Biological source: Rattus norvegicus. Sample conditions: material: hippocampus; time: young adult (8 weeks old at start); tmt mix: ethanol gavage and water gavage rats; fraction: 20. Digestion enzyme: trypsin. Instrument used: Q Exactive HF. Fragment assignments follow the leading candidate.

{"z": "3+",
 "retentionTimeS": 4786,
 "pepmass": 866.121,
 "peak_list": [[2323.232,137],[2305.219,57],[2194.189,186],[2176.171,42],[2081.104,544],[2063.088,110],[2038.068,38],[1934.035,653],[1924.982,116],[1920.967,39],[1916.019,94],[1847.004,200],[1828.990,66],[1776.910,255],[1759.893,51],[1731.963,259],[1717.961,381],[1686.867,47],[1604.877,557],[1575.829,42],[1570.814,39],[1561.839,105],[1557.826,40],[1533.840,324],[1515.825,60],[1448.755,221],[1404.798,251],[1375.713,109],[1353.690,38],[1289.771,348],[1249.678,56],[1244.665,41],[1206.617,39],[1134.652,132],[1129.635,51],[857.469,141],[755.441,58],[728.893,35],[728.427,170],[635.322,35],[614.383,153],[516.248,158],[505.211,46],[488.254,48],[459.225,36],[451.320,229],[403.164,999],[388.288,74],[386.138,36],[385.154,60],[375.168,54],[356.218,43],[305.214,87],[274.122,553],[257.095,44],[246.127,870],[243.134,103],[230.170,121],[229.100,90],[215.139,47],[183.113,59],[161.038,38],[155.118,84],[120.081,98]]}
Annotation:
ion	m/z
y1	451.320
y2	614.383
y3	728.427
y4	857.469
y5	1289.771
y6	1404.798
y7	1533.840
y8	1604.877
y9	1717.961
y10	1847.004
y11	1934.035
y12	2081.104
y13	2194.189
y14	2323.232
b2	274.122
b3	403.164
b4	516.248
y7-H2O	1515.825
y10-H2O	1828.990
y11-H2O	1916.019
y12-H2O	2063.088
y13-H2O	2176.171
y14-H2O	2305.219
b3-H2O	385.154
a2	246.127
a3	375.168
a4	488.254
internal LE-CO	215.139
internal LE	243.134
internal LEL	356.218
imm(F)	120.081
tag ion	305.214
Candidate sequences: {"C(+57.02)LELFSELAEDK(+304.21)ENYK(+304.21)": 0.99}
Modifications: carbamidomethylation on C1, a TMTpro tag on K12 and a TMTpro tag on K16 | Intensity explained: 76% | Cleavages seen: 14 of 15 | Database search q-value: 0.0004 | Source protein: Heat shock protein HSP 90-beta (Hsp90ab1, P34058) | Protein positions: 412-427 | Taxon: Rattus norvegicus